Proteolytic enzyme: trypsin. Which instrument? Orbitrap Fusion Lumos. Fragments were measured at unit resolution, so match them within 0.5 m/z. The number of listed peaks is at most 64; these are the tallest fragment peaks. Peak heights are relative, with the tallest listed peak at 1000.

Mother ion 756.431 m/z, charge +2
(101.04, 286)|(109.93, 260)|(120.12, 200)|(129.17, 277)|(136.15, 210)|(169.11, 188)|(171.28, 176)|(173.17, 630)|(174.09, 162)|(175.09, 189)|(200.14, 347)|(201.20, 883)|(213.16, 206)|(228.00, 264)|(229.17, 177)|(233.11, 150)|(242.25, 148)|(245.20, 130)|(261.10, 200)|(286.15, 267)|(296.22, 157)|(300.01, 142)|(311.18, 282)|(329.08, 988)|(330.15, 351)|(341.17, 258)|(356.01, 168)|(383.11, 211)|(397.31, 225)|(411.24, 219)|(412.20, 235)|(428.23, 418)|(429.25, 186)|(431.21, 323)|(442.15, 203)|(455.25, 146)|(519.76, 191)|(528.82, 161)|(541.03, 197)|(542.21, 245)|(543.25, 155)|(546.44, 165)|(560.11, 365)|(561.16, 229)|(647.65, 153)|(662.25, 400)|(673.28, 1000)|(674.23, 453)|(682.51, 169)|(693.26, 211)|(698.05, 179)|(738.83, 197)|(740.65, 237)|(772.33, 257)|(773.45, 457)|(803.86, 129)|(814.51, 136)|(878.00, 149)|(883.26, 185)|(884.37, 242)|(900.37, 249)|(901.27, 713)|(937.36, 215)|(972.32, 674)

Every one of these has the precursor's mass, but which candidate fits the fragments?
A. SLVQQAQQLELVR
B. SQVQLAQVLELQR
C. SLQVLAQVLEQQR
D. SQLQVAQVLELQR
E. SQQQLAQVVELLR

The answer is C.

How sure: 0.99
Explained peaks: {"173.17": "a2", "175.09": "y1", "201.20": "b2", "311.18": "b3-H2O", "329.08": "b3", "411.24": "b4-NH3", "428.23": "b4", "431.21": "y3", "542.21": "y4-H2O", "560.11": "y4", "673.28": "y5", "674.23": "y5 isotope", "772.33": "y6", "900.37": "y7"}